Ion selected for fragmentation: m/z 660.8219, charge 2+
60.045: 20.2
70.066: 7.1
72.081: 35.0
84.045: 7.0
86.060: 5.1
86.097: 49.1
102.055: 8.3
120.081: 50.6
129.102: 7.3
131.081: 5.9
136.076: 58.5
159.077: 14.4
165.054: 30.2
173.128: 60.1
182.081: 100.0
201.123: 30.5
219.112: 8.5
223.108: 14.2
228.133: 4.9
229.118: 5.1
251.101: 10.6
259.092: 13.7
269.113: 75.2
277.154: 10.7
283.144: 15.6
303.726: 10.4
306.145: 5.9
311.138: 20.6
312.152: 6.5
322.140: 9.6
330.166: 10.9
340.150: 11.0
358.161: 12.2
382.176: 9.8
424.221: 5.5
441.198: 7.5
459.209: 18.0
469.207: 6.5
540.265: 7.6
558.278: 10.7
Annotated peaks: y1 +Y at 182.08, y2 +S at 269.11, y3 +A at 340.15, b2 +SL at 201.12, b3 +E at 330.17, b4 +E at 459.21, b5 +V at 558.28, y2-H2O at 251.10, y3-H2O at 322.14, y4-H2O at 469.21, b3-H2O at 312.15, b4-H2O at 441.20, b5-H2O at 540.27, a1 at 60.05, a2 at 173.13, AS-CO internal at 131.08, AS internal at 159.08, FA internal at 219.11, EV internal at 229.12, EE internal at 259.09, IY internal at 277.15, YF-CO internal at 283.14, FAS internal at 306.15, YF internal at 311.14, EEV internal at 358.16, YFA internal at 382.18, IYF internal at 424.22, immonium V at 72.08, immonium E-H2O at 84.05, immonium L/I at 86.10, immonium E at 102.06, immonium F at 120.08, immonium Y at 136.08
Candidate: SLEEVIYFASY - 99%
Modified residues: none
Chemical formula: C63H89N11O20
Calculated mass: 1319.6285 Da
Precursor error: +0.5 ppm
Share of listed intensity explained: 90%
Bonds covered: 7 of 10
Organism: Fructobacillus tropaeoli
Cleavage: one end was not made by the enzyme
Order not shown by the fragments: S1-L2, I6-F8

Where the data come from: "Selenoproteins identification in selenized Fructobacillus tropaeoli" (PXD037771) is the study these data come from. The specimen is from Fructobacillus tropaeoli. The study examines how the lactic acid bacterium Fructobacillus tropaeoli CRL 2034 makes selenoproteins. Cells were grown with 0 or 5 ppm selenium, and their cell-free extracts were separated by size-exclusion chromatography with selenium detection by ICP-MS. The main selenium peak was then digested and analysed by shotgun proteomics. Sample conditions: strain: CRL 2034; material: cell-free extract; medium: MRSf; time: 24 h growth; extract: size-exclusion chromatography selenium peak fraction, trypsin digest. Digestion enzyme: trypsin. Instrument used: Q Exactive HF. Fragmentation used: HCD.